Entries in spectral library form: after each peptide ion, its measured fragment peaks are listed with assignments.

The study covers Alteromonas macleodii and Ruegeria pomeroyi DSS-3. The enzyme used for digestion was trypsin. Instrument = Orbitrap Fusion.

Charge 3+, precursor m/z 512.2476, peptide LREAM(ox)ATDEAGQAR
1) {152.057, 10}
2) {155.082, 7}
3) {158.093, 4} (y1-NH3)
4) {169.097, 7}
5) {173.092, 8}
6) {175.119, 33} (y1)
7) {183.077, 4}
8) {186.087, 4} (int(GQ))
9) {186.123, 11}
10) {204.134, 8}
11) {217.082, 6} (int(TD))
12) {226.155, 28}
13) {227.105, 5}
14) {240.136, 5}
15) {245.077, 5} (int(DE))
16) {246.156, 8} (y2)
17) {257.125, 5} (int(AGQ))
18) {263.160, 5}
19) {277.158, 18}
20) {298.680, 17}
21) {301.187, 61}
22) {309.159, 5} (b5(2+))
23) {309.660, 6}
24) {312.677, 11}
25) {330.681, 7}
26) {332.231, 8}
27) {354.196, 6}
28) {372.195, 11}
29) {395.201, 6} (b7(2+))
30) {397.712, 22}
31) {414.211, 5} (y4-NH3)
32) {418.751, 5}
33) {431.237, 100} (y4)
34) {443.711, 10} (b8-H2O(2+))
35) {448.259, 6}
36) {470.274, 23} (b4)
37) {499.223, 6}
38) {502.274, 67} (y5)
39) {508.229, 8} (b9-H2O(2+))
40) {526.333, 24}
41) {538.748, 6}
42) {539.246, 8}
43) {553.311, 9} (b5-CH4SO)
44) {613.306, 9} (y6-H2O)
45) {614.300, 8}
46) {617.312, 28} (b5)
47) {626.328, 22}
48) {631.318, 39} (y6)
49) {652.803, 26}
50) {660.354, 10} (a6)
51) {668.404, 10}
52) {669.381, 8}
53) {688.347, 19} (b6)
54) {697.365, 67}
55) {717.350, 8}
56) {740.461, 7}
57) {746.347, 57} (y7)
58) {779.389, 8}
59) {836.987, 6}
60) {847.390, 10} (y8)
61) {865.460, 7}
62) {904.413, 6} (b8)
63) {1033.458, 7} (b9)
Estimated probability: 99%

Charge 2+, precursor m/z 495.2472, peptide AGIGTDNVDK
1) {155.081, 4}
2) {157.097, 10}
3) {159.076, 6}
4) {169.096, 3}
5) {171.113, 11}
6) {173.092, 8}
7) {175.107, 21}
8) {175.119, 7}
9) {183.112, 2}
10) {184.108, 2}
11) {185.092, 17}
12) {189.086, 2}
13) {197.128, 3}
14) {201.086, 4}
15) {201.123, 3}
16) {203.102, 13}
17) {203.120, 6}
18) {212.102, 2}
19) {214.154, 3} (a3)
20) {217.081, 3}
21) {226.119, 3}
22) {228.134, 3} (int(GIG))
23) {230.077, 5}
24) {238.118, 2}
25) {240.134, 2}
26) {242.150, 7} (b3)
27) {244.129, 6} (y2-H2O)
28) {246.155, 3}
29) {246.181, 9}
30) {256.093, 2}
31) {256.129, 8}
32) {262.139, 22} (y2)
33) {284.123, 4}
34) {284.171, 3}
35) {302.134, 3}
36) {317.191, 3}
37) {329.145, 4} (int(DNV))
38) {331.124, 3} (int(TDN))
39) {341.150, 3}
40) {343.125, 2}
41) {343.197, 5} (y3-H2O)
42) {345.249, 5}
43) {355.160, 6}
44) {361.208, 8} (y3)
45) {365.671, 5} (y7-H2O(2+))
46) {369.070, 2}
47) {370.134, 3}
48) {373.170, 5}
49) {388.145, 7} (int(GTDN))
50) {401.113, 3}
51) {416.215, 1}
52) {416.286, 5}
53) {422.213, 6} (y8-H2O(2+))
54) {424.183, 3}
55) {426.199, 3}
56) {428.223, 3}
57) {441.208, 3}
58) {442.196, 7}
59) {444.208, 8}
60) {445.251, 2}
61) {450.723, 3} (y9-H2O(2+))
62) {451.212, 3} (y9-NH3(2+))
63) {452.177, 3}
64) {454.233, 2}
65) {458.224, 2} (y4-NH3)
66) {459.220, 8}
67) {463.226, 2}
68) {464.765, 4}
69) {469.203, 3}
70) {470.187, 9}
71) {472.240, 3}
72) {475.251, 14} (y4)
73) {486.239, 3} (p-H2O(2+))
74) {487.213, 10}
75) {487.321, 5}
76) {499.260, 2}
77) {525.267, 4}
78) {543.277, 7}
79) {549.278, 3}
80) {570.295, 4}
81) {584.233, 1}
82) {585.217, 2}
83) {588.371, 13}
84) {590.278, 11} (y5)
85) {602.241, 4}
86) {664.306, 2}
87) {691.326, 16} (y6)
88) {699.402, 2}
89) {717.414, 13}
90) {730.336, 23} (y7-H2O)
91) {731.330, 9}
92) {748.346, 100} (y7)
93) {758.340, 1}
94) {775.397, 2}
95) {788.450, 24}
96) {822.376, 6}
97) {860.392, 1}
98) {861.428, 5} (y8)
99) {889.492, 3}
100) {918.450, 8} (y9)
Estimated probability: 99%

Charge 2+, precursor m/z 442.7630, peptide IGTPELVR
1) {153.102, 7} (b2-H2O)
2) {155.081, 8}
3) {157.133, 3}
4) {158.092, 9} (y1-NH3)
5) {159.076, 10} (int(GT))
6) {159.092, 3}
7) {169.133, 5}
8) {171.113, 34} (b2)
9) {171.149, 7}
10) {173.092, 5}
11) {173.128, 9}
12) {175.119, 50} (y1)
13) {181.097, 5} (int(TP-H2O))
14) {183.076, 3}
15) {183.112, 5}
16) {185.165, 3}
17) {187.144, 3}
18) {191.117, 5}
19) {197.129, 6}
20) {199.107, 12} (int(TP))
21) {199.144, 5}
22) {201.087, 5}
23) {201.123, 7}
24) {203.103, 5}
25) {204.134, 6}
26) {210.123, 3}
27) {213.086, 5}
28) {215.139, 4} (int(EL-CO))
29) {226.120, 4}
30) {226.155, 9}
31) {227.102, 14} (int(PE))
32) {227.138, 5}
33) {228.133, 9}
34) {231.097, 5}
35) {238.119, 3}
36) {240.134, 4}
37) {243.134, 3} (int(EL))
38) {245.124, 4}
39) {246.127, 13}
40) {249.097, 3}
41) {250.119, 4}
42) {253.142, 3}
43) {257.160, 5} (y2-NH3)
44) {262.151, 12}
45) {268.135, 3}
46) {272.159, 8} (b3)
47) {274.187, 10} (y2)
48) {278.115, 3}
49) {285.133, 4}
50) {298.180, 4} (y5-H2O(2+))
51) {307.145, 5}
52) {307.186, 55} (y5(2+))
53) {310.140, 4}
54) {315.166, 3}
55) {340.186, 9} (int(PEL))
56) {342.178, 6}
57) {344.124, 3}
58) {345.224, 3}
59) {348.705, 15} (y6-H2O(2+))
60) {350.135, 3}
61) {357.710, 4} (y6(2+))
62) {375.236, 13}
63) {377.216, 35} (y7-H2O(2+))
64) {385.254, 3}
65) {387.271, 32} (y3)
66) {403.137, 4}
67) {425.247, 3}
68) {432.219, 3}
69) {460.251, 4}
70) {474.279, 5}
71) {486.303, 3}
72) {487.267, 4}
73) {498.309, 4}
74) {516.242, 5}
75) {516.314, 31} (y4)
76) {518.233, 3}
77) {535.265, 32}
78) {537.263, 3}
79) {549.767, 3}
80) {555.360, 3}
81) {562.255, 3}
82) {573.243, 4}
83) {587.361, 4}
84) {589.298, 3}
85) {596.341, 4} (y5-NH3)
86) {613.366, 100} (y5)
87) {657.407, 4}
88) {665.318, 4}
89) {670.384, 4}
90) {683.419, 10}
91) {686.321, 5}
92) {688.382, 11}
93) {691.359, 5}
94) {714.414, 9} (y6)
95) {727.409, 3}
96) {736.365, 4}
97) {753.424, 17} (y7-H2O)
98) {770.451, 11}
99) {771.436, 56} (y7)
100) {799.414, 4}
Estimated probability: 99%

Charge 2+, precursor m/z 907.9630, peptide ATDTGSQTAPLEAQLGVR
1) {152.056, 8}
2) {155.081, 5} (b2-H2O)
3) {157.133, 6}
4) {159.076, 4}
5) {173.092, 5} (b2)
6) {175.119, 26} (y1)
7) {185.129, 9}
8) {185.165, 5}
9) {201.123, 8}
10) {204.134, 6}
11) {212.102, 6}
12) {213.087, 7}
13) {215.139, 4}
14) {216.099, 14}
15) {217.082, 11}
16) {217.133, 10}
17) {231.113, 11}
18) {240.133, 7}
19) {245.128, 6}
20) {249.123, 28}
21) {256.092, 4}
22) {258.145, 7}
23) {259.108, 8}
24) {270.108, 8} (b3-H2O)
25) {272.123, 4}
26) {274.187, 9} (y2)
27) {277.118, 29}
28) {284.198, 5}
29) {291.165, 15}
30) {302.150, 10}
31) {315.164, 8}
32) {330.145, 20}
33) {331.210, 9} (y3)
34) {348.155, 33}
35) {352.198, 12}
36) {355.198, 12}
37) {360.155, 59}
38) {386.204, 12}
39) {389.167, 8} (b4)
40) {392.213, 16}
41) {444.292, 5} (y4)
42) {459.256, 4}
43) {497.284, 15}
44) {515.210, 5} (b6-H2O)
45) {527.283, 5}
46) {539.284, 18} (int(PLEAQ))
47) {572.352, 4} (y5)
48) {586.248, 5}
49) {592.835, 21}
50) {643.388, 16} (y6)
51) {645.360, 9}
52) {650.343, 5}
53) {650.850, 5}
54) {714.343, 6}
55) {744.317, 4} (b8-H2O)
56) {751.362, 42}
57) {772.412, 55}
58) {815.356, 6} (b9-H2O)
59) {830.474, 46}
60) {838.108, 6}
61) {865.405, 15}
62) {871.410, 4}
63) {956.497, 4}
64) {958.575, 9}
65) {976.439, 7}
66) {982.569, 100} (y9)
67) {1053.599, 44} (y10)
68) {1056.462, 10}
69) {1063.567, 12}
70) {1064.049, 13}
71) {1099.072, 9}
72) {1102.574, 8}
73) {1123.508, 6}
74) {1154.654, 33} (y11)
75) {1166.653, 5}
76) {1184.665, 55}
77) {1192.100, 10}
78) {1195.573, 5}
79) {1209.532, 5}
80) {1210.538, 5}
81) {1219.554, 22}
82) {1249.549, 5}
83) {1256.641, 6}
84) {1265.687, 4} (y12-NH3)
85) {1266.544, 14}
86) {1282.711, 9} (y12)
87) {1283.713, 9} (y12 M+1)
88) {1299.660, 7}
89) {1300.684, 5}
90) {1318.618, 11}
91) {1337.583, 4}
92) {1353.591, 22}
93) {1354.593, 25}
94) {1356.613, 5}
95) {1369.736, 8} (y13)
96) {1426.761, 12} (y14)
97) {1431.709, 4}
98) {1467.682, 6}
99) {1543.817, 9}
100) {1544.812, 9}
Estimated probability: 99%